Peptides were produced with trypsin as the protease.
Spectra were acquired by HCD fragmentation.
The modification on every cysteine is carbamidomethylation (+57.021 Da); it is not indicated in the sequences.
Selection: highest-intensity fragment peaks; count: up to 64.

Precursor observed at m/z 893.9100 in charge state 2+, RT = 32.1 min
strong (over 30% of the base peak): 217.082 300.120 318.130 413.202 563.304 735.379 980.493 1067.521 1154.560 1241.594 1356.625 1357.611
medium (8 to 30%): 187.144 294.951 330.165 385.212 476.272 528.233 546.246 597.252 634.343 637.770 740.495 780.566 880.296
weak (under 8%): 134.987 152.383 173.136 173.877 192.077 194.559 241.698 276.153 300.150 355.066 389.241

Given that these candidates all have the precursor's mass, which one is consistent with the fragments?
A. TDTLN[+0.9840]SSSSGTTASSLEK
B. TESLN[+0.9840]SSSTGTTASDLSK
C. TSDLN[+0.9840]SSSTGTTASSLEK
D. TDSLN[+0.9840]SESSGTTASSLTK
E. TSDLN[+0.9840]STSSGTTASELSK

(A)

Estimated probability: 0.99
Assignments:
1067.52,y11
1241.59,y13
1154.56,y12
1356.63,y14
980.49,y10
318.13,b3
300.12,b3-H2O
217.08,b2
563.30,y5
735.38,y7
413.20,b4-H2O
546.25,b5
476.27,y4
330.17,DTL internal
634.34,y6
528.23,b5-H2O
389.24,y3
276.15,y2